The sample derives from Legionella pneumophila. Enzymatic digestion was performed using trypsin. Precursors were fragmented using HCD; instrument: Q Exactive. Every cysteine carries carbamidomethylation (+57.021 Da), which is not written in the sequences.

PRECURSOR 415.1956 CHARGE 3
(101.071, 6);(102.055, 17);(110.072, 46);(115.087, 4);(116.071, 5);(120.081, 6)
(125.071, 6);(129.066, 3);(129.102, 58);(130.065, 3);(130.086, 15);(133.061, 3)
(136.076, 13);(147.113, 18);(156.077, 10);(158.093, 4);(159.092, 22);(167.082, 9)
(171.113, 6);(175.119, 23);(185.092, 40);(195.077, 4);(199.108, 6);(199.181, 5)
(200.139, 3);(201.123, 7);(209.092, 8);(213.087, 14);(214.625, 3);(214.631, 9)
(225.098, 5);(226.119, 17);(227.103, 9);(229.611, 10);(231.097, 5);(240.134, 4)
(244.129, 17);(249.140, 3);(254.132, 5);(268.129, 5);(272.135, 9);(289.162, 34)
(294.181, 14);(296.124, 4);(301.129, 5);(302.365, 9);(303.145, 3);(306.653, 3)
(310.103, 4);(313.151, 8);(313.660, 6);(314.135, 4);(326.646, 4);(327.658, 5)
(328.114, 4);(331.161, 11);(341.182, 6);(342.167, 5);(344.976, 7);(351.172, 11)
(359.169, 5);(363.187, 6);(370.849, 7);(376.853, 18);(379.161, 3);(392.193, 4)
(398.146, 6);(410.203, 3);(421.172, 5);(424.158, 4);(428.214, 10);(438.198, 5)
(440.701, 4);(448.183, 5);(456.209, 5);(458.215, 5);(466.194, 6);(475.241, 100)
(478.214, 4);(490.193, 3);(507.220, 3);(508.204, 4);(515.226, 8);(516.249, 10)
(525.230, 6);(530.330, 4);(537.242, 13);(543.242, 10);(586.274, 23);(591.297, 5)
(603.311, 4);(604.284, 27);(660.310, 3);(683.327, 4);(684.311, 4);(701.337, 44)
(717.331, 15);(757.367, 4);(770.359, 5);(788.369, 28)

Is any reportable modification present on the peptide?
Nope.

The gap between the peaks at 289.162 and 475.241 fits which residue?
Observed 186.079, residue mass 186.079, matched to tryptophan (W).

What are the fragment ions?
102.055 = imm. E, 158.093 = y1-NH3, 159.092 = imm. W, 175.119 = y1, 185.092 = a2, 195.077 = b2-H2O, 199.108 = internal PE-CO, 209.092 = internal PE-H2O, 213.087 = b2, 227.103 = internal PE, 229.611 = y3-NH3^2, 244.129 = internal DK, 272.135 = y2-NH3, 289.162 = y2, 296.124 = internal SPE-H2O, 301.129 = internal WN, 310.103 = b3-H2O, 313.151 = internal DKS-H2O, 314.135 = internal SPE, 328.114 = b3, 331.161 = internal DKS, 341.182 = internal PDK, 342.167 = y5-H2O^2, 351.172 = y5^2, 376.853 = y9^3, 428.214 = a4, 438.198 = b4-H2O, 456.209 = b4, 458.215 = y3-NH3, 475.241 = y3, 478.214 = b8^2, 516.249 = y8^2, 525.230 = b5-H2O, 543.242 = b5, 586.274 = y4-H2O, 604.284 = y4, 683.327 = y5-H2O, 684.311 = y5-NH3, 701.337 = y5, 770.359 = y6-H2O, 788.369 = y6

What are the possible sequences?
DPDKSPEWNR
Chance of being right: 99%